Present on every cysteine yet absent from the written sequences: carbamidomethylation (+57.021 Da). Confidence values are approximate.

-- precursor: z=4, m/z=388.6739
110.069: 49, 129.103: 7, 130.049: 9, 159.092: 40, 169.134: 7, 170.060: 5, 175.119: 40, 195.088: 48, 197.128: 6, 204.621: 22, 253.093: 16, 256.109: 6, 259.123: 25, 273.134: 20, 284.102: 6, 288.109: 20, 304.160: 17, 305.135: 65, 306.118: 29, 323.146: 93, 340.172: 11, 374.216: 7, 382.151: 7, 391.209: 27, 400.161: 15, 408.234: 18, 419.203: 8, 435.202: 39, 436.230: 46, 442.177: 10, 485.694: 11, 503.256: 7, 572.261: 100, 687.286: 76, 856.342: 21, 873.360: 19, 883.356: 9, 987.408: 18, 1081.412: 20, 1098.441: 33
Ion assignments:
110.069	Imm-H
159.092	Imm-W
175.119	y1
195.088	b2
253.093	DH internal
304.160	y2
305.135	b3-H2O
306.118	b3-NH3
323.146	b3
408.234	a4
419.203	b4-NH3
435.202	y3
436.230	b4
485.694	y7-NH3²⁺
572.261	y4
687.286	y5
856.342	y6-NH3
873.360	y6
987.408	y7
1098.441	y8-H2O
Likeliest peptide: HGQIENWDHMER (very strong)
Modifications: none | Formula: C65H94N22O21S | Calculated monoisotopic mass: 1550.6685 Da | Precursor mass error: -1.3 ppm | Intensity explained: 76% | Bond coverage: 10 of 11 | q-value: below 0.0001 | Observed mass: 1550.666 Da

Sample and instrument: The sample originates from Sordaria macrospora. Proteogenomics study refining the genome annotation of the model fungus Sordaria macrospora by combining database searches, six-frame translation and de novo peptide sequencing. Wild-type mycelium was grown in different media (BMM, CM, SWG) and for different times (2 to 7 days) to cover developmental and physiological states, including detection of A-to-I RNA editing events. Conditions of this sample: strain: R19027 (wild type); genotype: wild type; genome: PRJNA391581; material: mycelium; time: 7 days; medium: BMM liquid medium; method: trypsin digestion, pH 8. Proteins were subjected to digestion with trypsin.